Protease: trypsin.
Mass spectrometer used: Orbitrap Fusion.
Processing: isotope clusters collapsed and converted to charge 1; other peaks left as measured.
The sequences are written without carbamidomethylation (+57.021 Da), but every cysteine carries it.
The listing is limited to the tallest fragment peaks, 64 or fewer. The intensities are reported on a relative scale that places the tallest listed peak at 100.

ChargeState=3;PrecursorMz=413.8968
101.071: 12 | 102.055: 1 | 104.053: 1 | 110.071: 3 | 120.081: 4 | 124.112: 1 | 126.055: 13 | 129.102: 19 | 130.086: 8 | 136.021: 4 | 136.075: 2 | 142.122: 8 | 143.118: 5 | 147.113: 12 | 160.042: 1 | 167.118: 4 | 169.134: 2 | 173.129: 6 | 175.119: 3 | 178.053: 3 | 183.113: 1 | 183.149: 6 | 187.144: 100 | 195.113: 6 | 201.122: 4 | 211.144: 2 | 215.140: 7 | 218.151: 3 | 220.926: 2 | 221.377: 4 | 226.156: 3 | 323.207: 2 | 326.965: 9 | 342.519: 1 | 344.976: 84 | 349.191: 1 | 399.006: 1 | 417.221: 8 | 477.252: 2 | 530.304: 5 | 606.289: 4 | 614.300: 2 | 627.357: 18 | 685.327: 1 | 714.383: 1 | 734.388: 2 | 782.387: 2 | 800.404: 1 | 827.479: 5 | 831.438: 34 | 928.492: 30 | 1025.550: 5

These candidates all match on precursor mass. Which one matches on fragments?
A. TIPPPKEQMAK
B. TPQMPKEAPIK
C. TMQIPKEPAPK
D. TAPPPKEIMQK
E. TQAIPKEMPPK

The answer is A.

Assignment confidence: 0.99
Ions assigned:
y1	147.113
y2	218.151
y3	349.191
y4	477.252
y5	606.289
y6	734.388
y7	831.438
y8	928.492
y9	1025.550
y9(3+)	342.519
b2	215.140
y1-H2O	129.102
y1-NH3	130.086
y2-NH3	201.122
a2	187.144
int. PP-CO	167.118
int. IP-CO	183.149
int. PP	195.113
int. IP	211.144
int. PK	226.156
int. PPK	323.207
int. PKEQM	614.300
immonium Q	101.071
immonium E	102.055
immonium M	104.053